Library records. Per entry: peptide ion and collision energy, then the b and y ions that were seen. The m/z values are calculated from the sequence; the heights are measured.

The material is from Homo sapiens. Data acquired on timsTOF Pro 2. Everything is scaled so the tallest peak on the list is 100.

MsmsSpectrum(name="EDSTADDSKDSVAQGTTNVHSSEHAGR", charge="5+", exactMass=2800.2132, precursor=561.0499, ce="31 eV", ms2=[(303.18,29,"y3"),(547.26,100,"y10^2"),(619.22,57,"b6"),(648.31,56,"y12^2"),(656.31,64,"y6"),(676.82,67,"y13^2"),(725.30,40,"b14^2"),(743.34,33,"y7"),(880.40,35,"y8")])

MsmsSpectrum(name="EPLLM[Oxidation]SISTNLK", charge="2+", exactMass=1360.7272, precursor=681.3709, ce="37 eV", ms2=[(227.10,59,"b2"),(260.20,38,"y2"),(340.19,44,"b3"),(453.27,58,"b4"),(475.29,100,"y4"),(562.32,61,"y5"),(600.31,36,"b5"),(675.40,56,"y6"),(687.34,22,"b6"),(762.44,93,"y7"),(909.47,68,"y8"),(1022.56,39,"y9"),(1102.54,25,"b10"),(1232.69,28,"y11")])

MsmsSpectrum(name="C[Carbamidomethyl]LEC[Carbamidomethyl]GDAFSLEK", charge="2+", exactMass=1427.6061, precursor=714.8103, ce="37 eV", ms2=[(274.12,100,"b2"),(403.16,84,"b3"),(476.27,47,"y4"),(735.24,47,"b6"),(806.28,58,"b7"),(1026.46,68,"y9"),(1155.50,50,"y10")])

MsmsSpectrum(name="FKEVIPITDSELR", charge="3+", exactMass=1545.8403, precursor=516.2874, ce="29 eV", ms2=[(276.17,52,"b2"),(357.71,77,"b6^2"),(405.21,60,"b3"),(414.25,80,"b7^2"),(417.25,34,"y3"),(465.75,46,"y8^2"),(504.28,40,"y4"),(504.28,100,"b4"),(617.37,62,"b5"),(619.30,39,"y5"),(714.42,34,"b6"),(720.35,96,"y6"),(827.50,45,"b7"),(833.44,57,"y7"),(928.55,49,"b8"),(930.49,23,"y8")])

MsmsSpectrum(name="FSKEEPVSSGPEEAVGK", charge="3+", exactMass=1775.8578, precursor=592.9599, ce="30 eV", ms2=[(204.13,39,"y2"),(303.20,73,"y3"),(359.67,76,"b6^2"),(363.20,41,"b3"),(365.19,47,"y7^2"),(393.70,18,"y8^2"),(409.21,61,"b7^2"),(437.22,63,"y9^2"),(452.72,9,"b8^2"),(492.25,43,"b4"),(503.28,43,"y5"),(524.75,37,"b10^2"),(530.27,60,"y11^2"),(578.80,45,"y12^2"),(621.29,59,"b5"),(632.33,43,"y6"),(718.34,49,"b6"),(729.38,70,"y7"),(786.40,100,"y8"),(815.40,33,"y16^2"),(815.88,46,"b16^2"),(817.41,26,"b7"),(873.43,45,"y9"),(904.44,25,"b8"),(960.46,45,"y10"),(991.47,35,"b9"),(1048.49,43,"b10"),(1059.53,19,"y11"),(1474.67,26,"b14")])

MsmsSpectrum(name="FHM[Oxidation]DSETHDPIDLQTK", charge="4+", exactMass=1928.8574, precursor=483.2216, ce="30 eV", ms2=[(285.13,75,"b2"),(376.22,84,"y3"),(432.17,75,"b3"),(489.30,60,"y4"),(547.20,50,"b4"),(558.71,98,"b9^2"),(604.33,54,"y5"),(607.23,100,"b10^2"),(634.23,89,"b5"),(648.83,53,"y11^2"),(721.29,58,"b12^2"),(763.27,40,"b6"),(814.47,47,"y7"),(864.32,39,"b7"),(929.49,23,"y8")])

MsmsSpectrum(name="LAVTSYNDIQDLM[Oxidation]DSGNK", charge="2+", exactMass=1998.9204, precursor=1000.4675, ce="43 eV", ms2=[(385.24,6,"b4"),(405.21,68,"y4"),(520.24,47,"y5"),(635.34,56,"b6"),(667.27,92,"y6"),(895.38,92,"y8"),(1023.44,100,"y9"),(1365.60,47,"y12")])

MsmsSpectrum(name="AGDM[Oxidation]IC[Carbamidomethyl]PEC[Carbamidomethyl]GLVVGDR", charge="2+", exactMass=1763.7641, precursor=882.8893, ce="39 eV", ms2=[(347.17,54,"y3"),(391.13,72,"b4"),(446.24,51,"y4"),(504.21,59,"b5"),(545.30,93,"y5"),(664.24,63,"b6"),(715.41,47,"y7"),(875.44,100,"y8"),(1101.54,83,"y10"),(1261.57,79,"y11"),(1319.54,24,"b12")])

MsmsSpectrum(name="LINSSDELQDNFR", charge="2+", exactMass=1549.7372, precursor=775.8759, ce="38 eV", ms2=[(322.19,70,"y2"),(341.22,59,"b3"),(428.25,54,"b4"),(515.28,100,"b5"),(551.26,74,"y4"),(630.31,50,"b6"),(679.32,24,"y5"),(759.35,80,"b7"),(792.40,95,"y6"),(872.44,46,"b8"),(921.44,36,"y7"),(1000.49,30,"b9"),(1036.47,12,"y8"),(1115.52,56,"b10"),(1123.50,49,"y9"),(1210.53,43,"y10"),(1324.58,55,"y11")])

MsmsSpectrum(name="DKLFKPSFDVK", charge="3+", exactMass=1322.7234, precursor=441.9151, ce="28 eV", ms2=[(246.18,76,"y2"),(346.68,81,"y6^2"),(357.21,75,"b3"),(410.73,55,"y7^2"),(484.27,49,"y8^2"),(504.28,34,"b4"),(508.28,56,"y4"),(539.78,4,"b9^2"),(540.81,57,"y9^2"),(595.31,100,"y5"),(632.38,39,"b5"),(692.36,100,"y6"),(816.46,29,"b7"),(820.46,41,"y7"),(963.53,33,"b8"),(967.52,36,"y8")])

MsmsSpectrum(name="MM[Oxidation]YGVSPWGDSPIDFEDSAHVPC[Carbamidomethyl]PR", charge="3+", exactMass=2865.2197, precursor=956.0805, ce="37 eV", ms2=[(279.08,28,"b2"),(442.15,30,"b3"),(462.23,68,"y8^2"),(499.17,32,"b4"),(529.26,100,"y4"),(598.24,68,"b5"),(628.32,45,"y5"),(685.27,31,"b6"),(765.38,24,"y6"),(782.32,43,"b7"),(863.90,85,"y15^2"),(923.45,52,"y8"),(949.92,49,"y17^2"),(968.40,19,"b8"),(1042.96,52,"y18^2"),(1091.49,79,"y19^2"),(1135.00,54,"y20^2"),(1184.54,60,"y21^2"),(1213.05,37,"y22^2"),(1294.58,69,"y23^2")])

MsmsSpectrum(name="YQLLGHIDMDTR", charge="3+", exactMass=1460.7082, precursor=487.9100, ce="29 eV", ms2=[(276.17,81,"y2"),(444.21,60,"y7^2"),(472.72,100,"y8^2"),(522.23,48,"y4"),(529.26,17,"y9^2"),(649.83,68,"y11^2"),(750.35,72,"y6"),(944.43,40,"y8")])

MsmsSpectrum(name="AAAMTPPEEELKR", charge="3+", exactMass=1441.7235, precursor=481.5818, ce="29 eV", ms2=[(303.21,15,"y2"),(402.22,18,"y6^2"),(416.30,11,"y3"),(446.21,11,"b5"),(450.74,22,"y7^2"),(499.27,100,"y8^2"),(543.26,15,"b6"),(545.34,13,"y4"),(549.79,17,"y9^2"),(615.31,12,"y10^2"),(650.83,18,"y11^2"),(674.38,14,"y5"),(686.35,12,"y12^2"),(803.43,15,"y6"),(900.48,20,"y7"),(997.53,8,"y8"),(1098.58,10,"y9")])